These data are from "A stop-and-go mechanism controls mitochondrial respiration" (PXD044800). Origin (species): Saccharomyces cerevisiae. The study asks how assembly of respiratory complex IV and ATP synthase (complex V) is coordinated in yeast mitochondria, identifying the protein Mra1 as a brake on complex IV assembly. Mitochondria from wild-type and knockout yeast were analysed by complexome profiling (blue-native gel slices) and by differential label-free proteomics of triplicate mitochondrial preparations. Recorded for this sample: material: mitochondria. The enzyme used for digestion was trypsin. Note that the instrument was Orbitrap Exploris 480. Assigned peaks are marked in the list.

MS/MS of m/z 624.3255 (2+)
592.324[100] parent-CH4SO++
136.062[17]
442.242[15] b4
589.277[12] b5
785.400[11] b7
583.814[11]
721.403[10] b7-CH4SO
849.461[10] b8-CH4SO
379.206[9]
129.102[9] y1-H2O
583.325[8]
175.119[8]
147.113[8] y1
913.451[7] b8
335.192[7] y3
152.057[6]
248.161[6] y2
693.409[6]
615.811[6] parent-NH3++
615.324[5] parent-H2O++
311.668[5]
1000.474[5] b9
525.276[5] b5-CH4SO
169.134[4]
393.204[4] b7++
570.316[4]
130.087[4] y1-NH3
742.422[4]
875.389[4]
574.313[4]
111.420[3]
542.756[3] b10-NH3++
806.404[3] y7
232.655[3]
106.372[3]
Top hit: RGLDM(ox)PVQSTK - 0.99
Elemental formula: C51H90N16O18S
Calculated monoisotopic mass: 1246.6340 Da
Precursor error: +2.0 ppm
Explained intensity: 70%
Bonds covered: 6 of 10
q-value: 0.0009
Protein: Large ribosomal subunit protein mL58 (MRPL20, P22354)
Protein positions: 83-93
Protein's organism: Saccharomyces cerevisiae
Residues whose order the peaks leave open: R1-D4, P6-V7